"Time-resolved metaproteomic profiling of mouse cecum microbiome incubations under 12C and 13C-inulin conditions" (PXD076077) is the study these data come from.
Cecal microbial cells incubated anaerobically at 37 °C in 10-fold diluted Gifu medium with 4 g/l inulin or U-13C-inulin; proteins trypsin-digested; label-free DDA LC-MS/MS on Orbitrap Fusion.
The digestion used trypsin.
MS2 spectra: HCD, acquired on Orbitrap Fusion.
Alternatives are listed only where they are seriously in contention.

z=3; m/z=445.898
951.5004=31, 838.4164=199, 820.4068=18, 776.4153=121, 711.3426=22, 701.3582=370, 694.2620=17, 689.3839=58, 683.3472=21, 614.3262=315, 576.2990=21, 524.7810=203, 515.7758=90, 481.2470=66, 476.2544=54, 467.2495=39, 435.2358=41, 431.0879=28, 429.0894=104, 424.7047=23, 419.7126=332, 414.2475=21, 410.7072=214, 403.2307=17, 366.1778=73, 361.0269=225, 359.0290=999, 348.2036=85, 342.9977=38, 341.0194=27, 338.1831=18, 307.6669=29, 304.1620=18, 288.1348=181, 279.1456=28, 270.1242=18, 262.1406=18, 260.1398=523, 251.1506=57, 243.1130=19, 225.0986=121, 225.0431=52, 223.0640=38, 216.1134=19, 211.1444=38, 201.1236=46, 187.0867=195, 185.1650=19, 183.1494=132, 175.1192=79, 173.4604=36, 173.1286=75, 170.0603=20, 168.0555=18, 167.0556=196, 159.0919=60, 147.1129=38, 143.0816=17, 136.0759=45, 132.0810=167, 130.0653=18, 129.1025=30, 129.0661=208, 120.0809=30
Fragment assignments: 175.12 (y1+), 304.16 (y2+), 403.23 (y3+), 614.33 (y5+), 307.67 (y5++), 701.36 (y6+), 838.42 (y7+), 419.71 (y7++), 951.50 (y8+), 476.25 (y8++), 524.78 (y9++), 288.13 (b2+), 683.35 (y6-H2O+), 820.41 (y7-H2O+), 410.71 (y7-H2O++), 467.25 (y8-H2O++), 515.78 (y9-H2O++), 270.12 (b2-H2O+), 260.14 (a2+), 183.15 (internal PL-CO), 211.14 (internal PL), 225.10 (internal HS), 251.15 (internal LH), 338.18 (internal LHS), 348.20 (internal PLH), 435.24 (internal PLHS), 159.09 (imm(W))
Best match: TWPLHSPNVER (prob. 98%)
Modifications: none; Share of listed intensity explained: 51%; Bonds covered: 8 of 10; Precursor neutral mass: 1334.672 Da; Stretches of unproven order: T1-W2, P7-N8